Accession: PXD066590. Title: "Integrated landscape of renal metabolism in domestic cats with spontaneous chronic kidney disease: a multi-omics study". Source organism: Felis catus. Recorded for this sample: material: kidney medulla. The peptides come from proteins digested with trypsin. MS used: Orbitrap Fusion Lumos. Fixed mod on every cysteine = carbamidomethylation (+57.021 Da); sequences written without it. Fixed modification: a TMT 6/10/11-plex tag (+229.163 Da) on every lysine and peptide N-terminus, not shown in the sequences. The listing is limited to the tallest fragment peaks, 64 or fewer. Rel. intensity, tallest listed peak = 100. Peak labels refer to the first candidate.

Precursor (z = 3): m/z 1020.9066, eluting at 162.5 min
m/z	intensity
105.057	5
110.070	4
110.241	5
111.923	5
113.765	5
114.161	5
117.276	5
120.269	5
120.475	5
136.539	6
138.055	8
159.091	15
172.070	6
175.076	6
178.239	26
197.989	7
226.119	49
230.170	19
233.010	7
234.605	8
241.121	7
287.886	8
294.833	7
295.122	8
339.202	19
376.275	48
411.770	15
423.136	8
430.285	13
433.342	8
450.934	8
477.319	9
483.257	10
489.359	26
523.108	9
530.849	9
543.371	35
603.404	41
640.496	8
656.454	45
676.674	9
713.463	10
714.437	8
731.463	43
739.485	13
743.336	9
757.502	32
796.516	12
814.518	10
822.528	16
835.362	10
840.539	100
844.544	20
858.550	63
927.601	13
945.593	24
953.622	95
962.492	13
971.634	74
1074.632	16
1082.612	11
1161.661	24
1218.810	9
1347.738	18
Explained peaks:
ion	m/z
Imm-W	159.091
internal PQ	226.119
intact tag	230.170
internal IPQ	339.202
y1	376.275
b2	430.285
internal PQIGS	483.257
y2	489.359
b3	543.371
y3	603.404
b4	656.454
y4-NH3	714.437
y4	731.463
b5-H2O	739.485
b5	757.502
b6-H2O	840.539
y5	844.544
b6	858.550
y6	945.593
b7-H2O	953.622
b7	971.634
y7	1074.632
y8	1161.661
y9	1347.738
Peptide call: SLLLTTIPQIGSMEWSETLQNLK
Probability correct: 0.99
PTMs: only the fixed ones | Molecular formula: C132[13C]8H232N30[15N]2O41S | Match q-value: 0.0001 | Protein: S-methyl-5'-thioadenosine phosphorylase (MTAP, A0ABI7Y5T0) | Order taken from the database: S1-L2, P8-E14